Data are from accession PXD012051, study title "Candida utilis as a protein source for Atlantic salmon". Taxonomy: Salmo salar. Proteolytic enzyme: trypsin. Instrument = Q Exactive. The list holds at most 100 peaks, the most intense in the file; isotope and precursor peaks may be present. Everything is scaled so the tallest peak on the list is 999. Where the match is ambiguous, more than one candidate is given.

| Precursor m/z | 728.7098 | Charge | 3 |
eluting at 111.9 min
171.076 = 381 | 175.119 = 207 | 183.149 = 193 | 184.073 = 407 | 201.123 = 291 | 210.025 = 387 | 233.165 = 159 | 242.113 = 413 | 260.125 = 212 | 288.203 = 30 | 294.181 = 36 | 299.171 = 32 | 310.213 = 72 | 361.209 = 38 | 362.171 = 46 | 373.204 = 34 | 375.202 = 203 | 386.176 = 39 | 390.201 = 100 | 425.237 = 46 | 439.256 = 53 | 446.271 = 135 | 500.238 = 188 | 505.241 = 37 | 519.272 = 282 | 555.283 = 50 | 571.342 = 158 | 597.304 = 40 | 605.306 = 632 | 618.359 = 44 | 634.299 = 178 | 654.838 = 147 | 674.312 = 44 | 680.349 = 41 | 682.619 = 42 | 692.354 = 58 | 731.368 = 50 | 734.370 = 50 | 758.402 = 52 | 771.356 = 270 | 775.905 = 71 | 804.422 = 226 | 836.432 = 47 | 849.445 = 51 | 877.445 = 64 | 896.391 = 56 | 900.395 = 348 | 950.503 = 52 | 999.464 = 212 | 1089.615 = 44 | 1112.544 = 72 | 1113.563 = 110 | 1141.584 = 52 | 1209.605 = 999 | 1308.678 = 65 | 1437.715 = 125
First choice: TSALNFIEVPLVEHDLC[+57.0215]AR
ID confidence: 99%
PTMs: carbamidomethylation on C17
Chemical formula: C96H154N26O30S
Mass error: +1.4 ppm
Backbone bonds with an ion: 13 of 18
Species: Salmo salar
Peak assignments: 171.076 [b2-H2O], 175.119 [y1], 242.113 [b3-H2O], 260.125 [b3], 299.171 [ALN internal], 310.213 [VPL internal], 373.204 [b4], 375.202 [LNF internal], 386.176 [y6^2], 390.201 [FIE internal], 439.256 [IEVP internal], 500.238 [y8^2], 519.272 [y4], 605.306 [y10^2], 634.299 [y5], 654.838 [y11^2], 771.356 [y6], 775.905 [b14^2], 849.445 [y14^2], 900.395 [y7], 999.464 [y8], 1112.544 [y9], 1209.605 [y10], 1308.678 [y11], 1437.715 [y12]